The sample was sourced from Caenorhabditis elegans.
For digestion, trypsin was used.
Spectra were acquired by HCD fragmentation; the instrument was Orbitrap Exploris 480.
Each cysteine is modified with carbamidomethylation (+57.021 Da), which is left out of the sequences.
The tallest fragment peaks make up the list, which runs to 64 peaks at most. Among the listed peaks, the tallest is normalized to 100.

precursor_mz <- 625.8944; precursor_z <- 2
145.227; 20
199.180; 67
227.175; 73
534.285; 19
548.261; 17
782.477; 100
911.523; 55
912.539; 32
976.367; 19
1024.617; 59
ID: LLLEGVPLQLR
How sure: 90%
Modified residues: none
Monoisotopic mass: 1249.7758 Da
Error: -1.2 ppm
Source protein: Rab-GAP TBC domain-containing protein (tbc-9, G5EBE2)
Residues: 485-495
Protein's organism: Caenorhabditis elegans
Explained peaks:
ion	m/z
a2+	199.18
b2+	227.18
y7+	782.48
y8+	911.52
y9+	1024.62